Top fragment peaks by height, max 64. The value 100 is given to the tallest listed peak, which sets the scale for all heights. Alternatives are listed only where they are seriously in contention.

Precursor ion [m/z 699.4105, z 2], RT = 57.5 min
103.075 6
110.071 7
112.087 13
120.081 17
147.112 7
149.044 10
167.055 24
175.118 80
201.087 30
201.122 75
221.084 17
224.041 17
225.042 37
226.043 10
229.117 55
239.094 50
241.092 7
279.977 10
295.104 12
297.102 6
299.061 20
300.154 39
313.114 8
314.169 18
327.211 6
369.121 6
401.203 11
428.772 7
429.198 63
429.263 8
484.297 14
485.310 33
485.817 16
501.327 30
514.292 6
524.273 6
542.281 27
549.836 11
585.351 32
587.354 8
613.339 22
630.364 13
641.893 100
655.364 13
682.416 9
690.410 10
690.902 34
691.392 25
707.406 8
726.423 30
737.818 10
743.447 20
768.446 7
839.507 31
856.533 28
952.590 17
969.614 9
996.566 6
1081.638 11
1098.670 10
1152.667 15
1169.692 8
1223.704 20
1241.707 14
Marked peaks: y1 +R 175.118, y4 +GLR 501.327, y5 +E 630.364, y6 +L 743.447, y7 +L 856.533, y7^2+ 428.772, y8 +I 969.614, y8^2+ 485.310, y9 +E 1098.670, y9^2+ 549.836, y10 +A 1169.692, y10^2+ 585.351, y11^2+ +I 641.893, b2 +DI 229.117, b3 +A 300.154, b4 +E 429.198, b5 +I 542.281, b6 +L 655.364, b7 +L 768.446, b11 1223.704, y4-17 484.297, y5-17 613.339, y6-17 726.423, y7-17 839.507, y8-17 952.590, y9-17 1081.638, y10-17 1152.667, b5-18 524.273, a2 201.122, a4 401.203, prec-18^2+ 690.410, prec-17^2+ 690.902, int(AE) 201.087, int(IAE) 314.169, int(GLR) 327.211, imm R-17 112.087
Possible sequences:
#1 DIAEILLEGLRR (more likely than not)
#2 DIAEILIEGLRR (less likely)
Mass alone cannot separate the I and L versions.

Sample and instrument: Proteins were proteolysed with trypsin. The experiment used Q Exactive HF as its mass spectrometer.